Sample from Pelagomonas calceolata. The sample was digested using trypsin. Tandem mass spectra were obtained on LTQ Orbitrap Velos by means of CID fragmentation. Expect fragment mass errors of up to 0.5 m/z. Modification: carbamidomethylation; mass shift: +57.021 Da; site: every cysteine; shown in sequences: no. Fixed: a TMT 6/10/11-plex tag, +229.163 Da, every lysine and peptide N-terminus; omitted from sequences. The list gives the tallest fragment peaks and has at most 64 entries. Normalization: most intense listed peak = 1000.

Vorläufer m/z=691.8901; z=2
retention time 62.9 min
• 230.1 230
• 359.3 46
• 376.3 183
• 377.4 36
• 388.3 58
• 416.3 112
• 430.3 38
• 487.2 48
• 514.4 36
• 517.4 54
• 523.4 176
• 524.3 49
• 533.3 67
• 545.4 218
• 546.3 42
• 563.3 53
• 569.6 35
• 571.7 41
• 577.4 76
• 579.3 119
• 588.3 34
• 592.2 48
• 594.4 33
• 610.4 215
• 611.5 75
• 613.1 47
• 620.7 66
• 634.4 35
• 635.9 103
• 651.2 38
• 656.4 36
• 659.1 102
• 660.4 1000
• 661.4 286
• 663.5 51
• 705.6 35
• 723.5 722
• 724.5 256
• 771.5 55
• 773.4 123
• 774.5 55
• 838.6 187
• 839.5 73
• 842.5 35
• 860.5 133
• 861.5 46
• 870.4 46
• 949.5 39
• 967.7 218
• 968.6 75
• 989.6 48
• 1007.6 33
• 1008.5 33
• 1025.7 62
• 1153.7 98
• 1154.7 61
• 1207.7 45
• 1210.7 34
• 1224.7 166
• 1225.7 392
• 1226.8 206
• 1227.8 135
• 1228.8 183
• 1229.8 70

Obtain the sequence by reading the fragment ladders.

The precursor at m/z 691.8901 with charge 2+ has a neutral mass of 1381.766 Da.

y series (read from the C-terminus; start 19.018, water plus a proton):
y1 376.3: +357.3 = K(+229.16)
y2 523.4: +147.1 = F
y3 610.4: +87.0 = S
y4 723.5: +113.1 = L/I
y5 838.6: +115.1 = D
y6 967.7: +129.1 = E
The whole peptide (MH+) lies 415.1 above the last y ion, matching W with the terminal +229.16

Starting from a proton (1.007), the b series reads from the N-terminus:
b1 416.3: +415.3 = W with the terminal +229.16
b2 545.4: +129.1 = E
b3 660.4: +115.0 = D
b4 773.4: +113.0 = L/I
b5 860.5: +87.1 = S
b6 1007.6: +147.1 = F
What remains between the final b ion and the whole peptide (MH+, less water)? 357.2 = K(+229.16)

Peptide match WEDLSFK; calc. mass 1381.765 Da. The steps do not tell L from I, so the letters chosen there are not shown by the ladders.

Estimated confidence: 99%
Assigned peaks: y1-NH3 (359.3), y1 (376.3), y1 isotope (377.4), a1 (388.3), b1 (416.3), a2 (517.4), y2 (523.4), y2 isotope (524.3), b2 (545.4), b2 isotope (546.3), y3 (610.4), y3 isotope (611.5), b3 (660.4), b3 isotope (661.4), y4 (723.5), y4 isotope (724.5), b4 (773.4), b4 isotope (774.5), y5 (838.6), y5 isotope (839.5), b5-H2O (842.5), b5 (860.5), b5 isotope (861.5), y6-H2O (949.5), y6 (967.7), y6 isotope (968.6), b6-H2O (989.6), b6 (1007.6)